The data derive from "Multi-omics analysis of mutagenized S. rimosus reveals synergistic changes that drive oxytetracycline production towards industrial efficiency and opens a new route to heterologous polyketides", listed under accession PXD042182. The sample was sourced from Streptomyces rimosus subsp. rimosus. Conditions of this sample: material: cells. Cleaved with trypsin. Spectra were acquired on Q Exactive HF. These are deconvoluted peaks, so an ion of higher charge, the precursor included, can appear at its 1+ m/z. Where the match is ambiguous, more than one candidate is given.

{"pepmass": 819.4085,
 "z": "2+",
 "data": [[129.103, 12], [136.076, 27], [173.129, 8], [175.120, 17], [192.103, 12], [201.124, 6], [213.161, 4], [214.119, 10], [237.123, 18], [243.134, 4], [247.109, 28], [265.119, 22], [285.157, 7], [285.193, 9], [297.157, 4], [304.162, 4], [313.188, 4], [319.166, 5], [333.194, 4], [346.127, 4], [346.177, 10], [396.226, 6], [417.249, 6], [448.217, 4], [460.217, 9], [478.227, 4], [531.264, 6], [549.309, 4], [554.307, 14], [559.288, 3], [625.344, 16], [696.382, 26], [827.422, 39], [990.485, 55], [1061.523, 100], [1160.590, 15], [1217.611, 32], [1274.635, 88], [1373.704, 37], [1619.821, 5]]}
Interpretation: YTVGGVAYMAAHLER
Probability correct: 0.99
Mods: none | Formula: C73H112N20O21S | Calculated monoisotopic mass: 1636.8032 Da | Share of listed intensity explained: 89% | Bonds covered: 13 of 14 | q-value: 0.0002 | Source protein: Endonuclease YhcR (yhcR2, A0ABY3ZAI3) | Neutral mass: 1636.802 Da | Order taken from the database: Y1-T2
Annotation:
1061.52 y9
1274.64 y12
990.49 y8
827.42 y7
1373.70 y13
1217.61 y11
247.11 b2-H2O
136.08 imm Y
696.38 y6
265.12 b2
237.12 a2
175.12 y1
625.34 y5
1160.59 y10
554.31 y4
214.12 internal VGG
346.18 b3-H2O
460.22 b5-H2O
173.13 internal TV-CO
285.16 internal GGVA
417.25 y3
531.26 y9++
201.12 internal TV
304.16 y2
478.23 b5
243.13 internal LE
313.19 internal VGGV
559.29 b6-H2O